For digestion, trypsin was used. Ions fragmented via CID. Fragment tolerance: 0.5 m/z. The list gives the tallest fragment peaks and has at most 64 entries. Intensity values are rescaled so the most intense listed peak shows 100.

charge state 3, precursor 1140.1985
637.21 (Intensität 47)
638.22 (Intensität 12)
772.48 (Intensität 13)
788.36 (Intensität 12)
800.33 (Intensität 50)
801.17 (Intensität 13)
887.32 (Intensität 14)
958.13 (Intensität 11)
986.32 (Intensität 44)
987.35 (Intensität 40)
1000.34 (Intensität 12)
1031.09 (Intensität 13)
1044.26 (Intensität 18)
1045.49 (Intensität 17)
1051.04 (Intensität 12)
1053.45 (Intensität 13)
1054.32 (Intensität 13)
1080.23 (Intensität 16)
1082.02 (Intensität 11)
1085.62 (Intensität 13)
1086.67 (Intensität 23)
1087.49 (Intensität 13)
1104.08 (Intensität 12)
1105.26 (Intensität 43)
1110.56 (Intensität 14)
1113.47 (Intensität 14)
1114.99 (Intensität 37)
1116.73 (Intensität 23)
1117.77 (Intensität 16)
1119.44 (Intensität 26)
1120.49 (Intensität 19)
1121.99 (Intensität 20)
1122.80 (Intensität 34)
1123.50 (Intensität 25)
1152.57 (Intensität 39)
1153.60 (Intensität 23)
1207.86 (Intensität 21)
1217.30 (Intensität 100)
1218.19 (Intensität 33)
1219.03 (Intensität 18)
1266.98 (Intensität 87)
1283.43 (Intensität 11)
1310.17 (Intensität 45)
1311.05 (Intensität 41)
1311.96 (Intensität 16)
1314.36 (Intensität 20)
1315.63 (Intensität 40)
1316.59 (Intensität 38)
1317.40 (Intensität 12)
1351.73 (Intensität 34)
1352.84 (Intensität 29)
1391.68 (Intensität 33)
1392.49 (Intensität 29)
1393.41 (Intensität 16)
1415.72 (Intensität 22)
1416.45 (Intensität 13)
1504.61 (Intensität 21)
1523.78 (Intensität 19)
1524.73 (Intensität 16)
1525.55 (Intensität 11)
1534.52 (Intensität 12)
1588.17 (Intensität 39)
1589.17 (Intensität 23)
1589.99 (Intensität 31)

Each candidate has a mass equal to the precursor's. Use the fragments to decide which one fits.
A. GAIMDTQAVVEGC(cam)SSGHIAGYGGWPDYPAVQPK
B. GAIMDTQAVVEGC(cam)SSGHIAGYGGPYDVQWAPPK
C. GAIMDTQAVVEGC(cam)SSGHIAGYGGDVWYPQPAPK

C, that is, GAIMDTQAVVEGC(cam)SSGHIAGYGGDVWYPQPAPK. Looking at matched b and y ions, we get 17 for A, 18 for B and 23 for C.

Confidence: confident, 99%
Annotated peaks:
637.21,y6
638.22,y6 isotope
788.36,b8
800.33,y7
801.17,y7 isotope
887.32,b9
986.32,y8 or b10
1000.34,y19++
1085.62,y9
1152.57,y22++
1207.86,b25-H2O++ or y23-H2O++
1217.30,y23++ or b25++
1266.98,y24++
1310.17,b26++
1314.36,y12 or b13-H2O
1351.73,y26++
1391.68,b27++
1415.72,y27++
1523.78,y29++
1534.52,y14
1588.17,b31++